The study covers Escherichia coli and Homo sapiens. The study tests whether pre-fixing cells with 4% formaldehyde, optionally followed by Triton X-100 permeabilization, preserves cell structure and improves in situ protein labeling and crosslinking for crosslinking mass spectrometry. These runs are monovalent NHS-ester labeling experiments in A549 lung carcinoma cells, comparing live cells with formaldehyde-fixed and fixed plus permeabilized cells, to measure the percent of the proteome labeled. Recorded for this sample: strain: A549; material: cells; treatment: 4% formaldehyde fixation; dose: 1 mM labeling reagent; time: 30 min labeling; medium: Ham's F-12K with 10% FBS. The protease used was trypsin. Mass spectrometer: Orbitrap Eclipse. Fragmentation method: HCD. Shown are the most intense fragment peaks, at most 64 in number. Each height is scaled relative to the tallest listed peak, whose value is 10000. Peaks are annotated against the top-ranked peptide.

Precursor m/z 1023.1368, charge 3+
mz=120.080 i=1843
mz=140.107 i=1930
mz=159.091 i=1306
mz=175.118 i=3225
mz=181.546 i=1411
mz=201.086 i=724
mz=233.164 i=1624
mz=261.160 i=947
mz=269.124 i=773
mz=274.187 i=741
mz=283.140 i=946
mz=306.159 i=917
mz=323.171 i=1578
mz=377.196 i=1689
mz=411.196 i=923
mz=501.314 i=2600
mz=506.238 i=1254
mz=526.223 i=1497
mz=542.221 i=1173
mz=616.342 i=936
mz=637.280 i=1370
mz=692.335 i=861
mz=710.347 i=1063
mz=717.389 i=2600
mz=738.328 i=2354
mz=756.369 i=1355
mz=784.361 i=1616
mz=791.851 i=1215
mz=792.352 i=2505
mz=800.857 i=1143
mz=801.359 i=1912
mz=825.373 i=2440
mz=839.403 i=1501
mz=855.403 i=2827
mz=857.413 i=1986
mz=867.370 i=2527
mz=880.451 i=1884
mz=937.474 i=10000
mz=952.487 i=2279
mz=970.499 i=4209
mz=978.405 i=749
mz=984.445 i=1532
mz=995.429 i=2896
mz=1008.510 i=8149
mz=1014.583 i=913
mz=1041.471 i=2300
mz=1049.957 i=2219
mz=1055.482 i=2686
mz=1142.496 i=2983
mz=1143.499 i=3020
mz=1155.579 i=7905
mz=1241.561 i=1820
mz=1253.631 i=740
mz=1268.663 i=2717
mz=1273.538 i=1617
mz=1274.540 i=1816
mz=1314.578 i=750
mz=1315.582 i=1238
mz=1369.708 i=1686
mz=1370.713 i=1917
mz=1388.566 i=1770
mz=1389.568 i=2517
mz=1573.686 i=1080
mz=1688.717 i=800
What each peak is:
175.118 → y1
306.159 → y2
377.196 → y3
506.238 → y4
637.280 → y5
738.328 → y6
867.370 → y7
995.429 → y8
1142.496 → y9
1273.538 → y10
1388.566 → y11
1573.686 → y12
1688.717 → y13
1049.957 → y17++
261.160 → b2
978.405 → y8-NH3
839.403 → b8-NH3
952.487 → b9-NH3
233.164 → a2
283.140 → internal PGQ
411.196 → internal PGQQ
526.223 → internal PGQQD
120.080 → imm(F)
1143.499 → y9 iso1
1274.540 → y10 iso1
1389.568 → y11 iso1
Sequence: FLSNGHVTIPGQQDK[+57.0215]DMFQETMEAMR [good, 85%] / something unlisted [speculative, 15%]
Calculated monoisotopic mass: 3066.3998 Da; Error: -3.6 ppm; Source protein: Myosin-9 (MYH9, P35579); Precursor neutral mass: 3066.389 Da